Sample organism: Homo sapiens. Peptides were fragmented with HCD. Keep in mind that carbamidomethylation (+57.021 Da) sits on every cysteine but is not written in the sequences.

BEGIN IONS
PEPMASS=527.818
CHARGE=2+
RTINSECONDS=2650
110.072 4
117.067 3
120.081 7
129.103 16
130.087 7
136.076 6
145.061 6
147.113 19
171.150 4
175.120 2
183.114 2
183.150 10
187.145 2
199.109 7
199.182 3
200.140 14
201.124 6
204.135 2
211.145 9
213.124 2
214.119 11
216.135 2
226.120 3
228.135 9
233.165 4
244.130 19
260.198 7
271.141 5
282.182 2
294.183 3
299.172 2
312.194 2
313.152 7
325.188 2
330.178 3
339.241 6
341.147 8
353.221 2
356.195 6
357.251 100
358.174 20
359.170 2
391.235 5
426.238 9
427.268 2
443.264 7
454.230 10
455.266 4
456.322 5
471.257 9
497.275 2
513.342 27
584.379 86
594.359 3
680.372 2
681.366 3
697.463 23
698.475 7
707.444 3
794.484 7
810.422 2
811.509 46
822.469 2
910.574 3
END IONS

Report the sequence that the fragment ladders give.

Since the precursor at m/z 527.818 has charge 2+, its neutral mass is 1053.621 Da.

y ladder (C-terminus first), start = water + proton (19.018):
y1 147.113: +128.095 = K
y2 260.198: +113.085 = L/I
y3 357.251: +97.053 = P
y4 456.322: +99.071 = V
y5 513.342: +57.020 = G
y6 584.379: +71.037 = A
y7 697.463: +113.084 = L/I
y8 811.509: +114.046 = N
y9 910.574: +99.065 = V
MH+ minus the last y ion: 144.05 = possibly G + S

b series, N-terminal residue first, counted from a proton (1.007):
b2 145.061: +144.054 = possibly G + S
b3 244.130: +99.069 = V
b4 358.174: +114.044 = N
b5 471.257: +113.083 = L/I

From these steps alone: {144.054}VNLAGVPLK. Leu and Ile weigh the same, so both are written L.

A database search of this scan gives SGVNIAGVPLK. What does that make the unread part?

The gap of 144.054 is SG, calculated 144.053.
Total: 1053.618 Da calculated, 1053.621 Da from the precursor.

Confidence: very strong, 99%
Peaks accounted for: 357.25: y3 | 584.38: y6 | 811.51: y8 | 513.34: y5 | 697.46: y7 | 358.17: b4 | 244.13: b3 | 147.11: y1 | 129.10: y1-H2O | 200.14: int(NI-CO) | 214.12: int(VN) | 454.23: b5-NH3 | 183.15: int(PL-CO) | 228.14: int(NI) | 471.26: b5 | 211.15: int(PL) | 341.15: b4-NH3 | 130.09: y1-NH3 | 443.26: a5 | 260.20: y2 | 794.48: y8-NH3 | 145.06: b2 | 339.24: y3-H2O | 356.20: int(NIAG) | 456.32: y4 | 271.14: int(GVN) | 226.12: b3-H2O | 910.57: y9 | 117.07: a2 | 681.37: b8-NH3 | 330.18: a4 | 325.19: int(AGVP) | 680.37: b8-H2O | 216.14: a3 | 299.17: int(NIA)